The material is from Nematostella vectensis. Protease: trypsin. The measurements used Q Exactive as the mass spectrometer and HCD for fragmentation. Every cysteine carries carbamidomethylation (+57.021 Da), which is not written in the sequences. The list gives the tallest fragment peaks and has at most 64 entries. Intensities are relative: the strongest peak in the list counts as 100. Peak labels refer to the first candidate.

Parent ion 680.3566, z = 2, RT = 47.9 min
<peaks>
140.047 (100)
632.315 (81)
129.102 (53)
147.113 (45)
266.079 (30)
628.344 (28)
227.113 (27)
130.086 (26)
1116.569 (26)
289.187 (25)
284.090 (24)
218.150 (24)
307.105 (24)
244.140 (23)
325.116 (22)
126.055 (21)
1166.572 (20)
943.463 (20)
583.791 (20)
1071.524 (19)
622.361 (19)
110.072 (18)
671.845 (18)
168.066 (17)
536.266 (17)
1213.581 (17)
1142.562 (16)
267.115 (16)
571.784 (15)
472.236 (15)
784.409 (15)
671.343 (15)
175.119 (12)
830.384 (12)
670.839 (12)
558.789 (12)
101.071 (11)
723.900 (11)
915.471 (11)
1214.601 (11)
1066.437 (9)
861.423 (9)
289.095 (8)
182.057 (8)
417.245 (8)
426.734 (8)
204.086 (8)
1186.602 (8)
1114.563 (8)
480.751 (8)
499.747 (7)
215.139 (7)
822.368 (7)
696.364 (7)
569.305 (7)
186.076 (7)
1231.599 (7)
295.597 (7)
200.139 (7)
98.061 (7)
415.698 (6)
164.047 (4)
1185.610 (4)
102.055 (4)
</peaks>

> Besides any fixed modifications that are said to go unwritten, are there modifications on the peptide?
Nope.

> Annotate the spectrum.
- 147.113: y1 +K
- 218.150: y2 +A
- 289.187: y3 +A
- 417.245: y4 +Q
- 1116.569: y10
- 558.789: y10^2
- 244.140: b2 +SR
- 569.305: b5 +PVE
- 830.384: b7 +TC
- 415.698: b7^2
- 943.463: b8 +L
- 472.236: b8^2
- 1071.524: b9 +Q
- 536.266: b9^2
- 1142.562: b10 +A
- 571.784: b10^2
- 129.102: y1-H2O
- 130.086: y1-NH3
- 200.139: y2-H2O
- 227.113: b2-NH3
- 915.471: a8
- 1114.563: a10
- 671.845: prec-NH3^2
- 101.071: immonium Q
- 102.055: immonium E

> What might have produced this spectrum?
SRPVETCLQAAK 99%